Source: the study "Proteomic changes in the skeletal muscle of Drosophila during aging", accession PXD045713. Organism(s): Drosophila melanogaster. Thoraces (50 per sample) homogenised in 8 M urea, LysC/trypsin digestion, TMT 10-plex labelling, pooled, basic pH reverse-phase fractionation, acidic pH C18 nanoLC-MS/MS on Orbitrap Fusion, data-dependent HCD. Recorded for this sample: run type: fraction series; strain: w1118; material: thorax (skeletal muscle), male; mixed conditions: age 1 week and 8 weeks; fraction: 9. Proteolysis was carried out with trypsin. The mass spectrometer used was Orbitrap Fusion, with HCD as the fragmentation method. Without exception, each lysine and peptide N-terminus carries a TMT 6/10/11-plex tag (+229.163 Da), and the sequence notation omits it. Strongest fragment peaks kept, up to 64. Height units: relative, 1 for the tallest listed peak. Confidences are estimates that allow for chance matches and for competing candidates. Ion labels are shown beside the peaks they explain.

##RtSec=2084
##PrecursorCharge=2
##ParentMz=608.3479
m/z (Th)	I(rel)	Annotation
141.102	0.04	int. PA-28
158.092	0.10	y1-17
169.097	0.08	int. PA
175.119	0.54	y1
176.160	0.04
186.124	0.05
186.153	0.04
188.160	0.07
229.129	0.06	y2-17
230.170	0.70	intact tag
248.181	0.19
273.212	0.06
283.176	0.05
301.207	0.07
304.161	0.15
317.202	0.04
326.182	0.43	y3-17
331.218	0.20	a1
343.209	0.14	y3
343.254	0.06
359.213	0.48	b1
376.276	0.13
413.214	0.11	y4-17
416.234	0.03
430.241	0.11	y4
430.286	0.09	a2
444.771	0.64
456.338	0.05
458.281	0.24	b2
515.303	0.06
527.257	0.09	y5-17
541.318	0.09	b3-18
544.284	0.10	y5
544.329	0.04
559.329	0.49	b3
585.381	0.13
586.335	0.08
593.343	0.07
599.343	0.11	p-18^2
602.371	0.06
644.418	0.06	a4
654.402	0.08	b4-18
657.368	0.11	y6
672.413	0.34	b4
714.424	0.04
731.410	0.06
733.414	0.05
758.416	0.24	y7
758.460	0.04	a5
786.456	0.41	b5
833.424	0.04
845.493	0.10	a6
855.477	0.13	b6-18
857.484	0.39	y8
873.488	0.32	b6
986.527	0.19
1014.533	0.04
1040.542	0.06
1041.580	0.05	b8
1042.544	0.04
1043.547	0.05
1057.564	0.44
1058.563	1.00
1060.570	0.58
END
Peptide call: EVTINSPAR (0.99)
PTMs: only the fixed ones
Matched intensity: 58%
Bond coverage: 7 of 8
Precursor neutral mass: 1214.681 Da